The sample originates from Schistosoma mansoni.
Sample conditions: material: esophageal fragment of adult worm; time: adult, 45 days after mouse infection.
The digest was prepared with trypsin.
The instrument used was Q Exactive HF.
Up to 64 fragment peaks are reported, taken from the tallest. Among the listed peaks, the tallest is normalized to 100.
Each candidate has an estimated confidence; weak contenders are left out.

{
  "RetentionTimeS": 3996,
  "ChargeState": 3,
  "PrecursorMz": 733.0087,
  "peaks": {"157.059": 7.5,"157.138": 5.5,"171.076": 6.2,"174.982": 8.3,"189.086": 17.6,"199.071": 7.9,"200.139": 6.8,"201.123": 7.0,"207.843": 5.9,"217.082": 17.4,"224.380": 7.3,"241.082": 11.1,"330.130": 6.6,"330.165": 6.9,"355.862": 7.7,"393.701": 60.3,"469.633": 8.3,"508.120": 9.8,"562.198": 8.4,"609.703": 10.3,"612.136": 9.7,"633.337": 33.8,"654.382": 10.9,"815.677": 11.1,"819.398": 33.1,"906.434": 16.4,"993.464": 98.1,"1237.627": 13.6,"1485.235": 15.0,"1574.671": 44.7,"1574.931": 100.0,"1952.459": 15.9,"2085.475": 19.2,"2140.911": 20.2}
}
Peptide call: SEETDLSSELLSSGEWQTAK
Confidence: 90%
Modified residues: none
Calculated mass: 2196.0070 Da
Error: -1.2 ppm
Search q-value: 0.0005
Order taken from the database: S1-E2, E3-D5, L6-L11, G14-E15, W16-K20
Matched peaks:
y5	633.337
y7	819.398
y8	906.434
y9	993.464
b2	217.082
b5	562.198
y2-H2O	200.139
y2-NH3	201.123
b2-H2O	199.071
a2	189.086
internal-TDL	330.165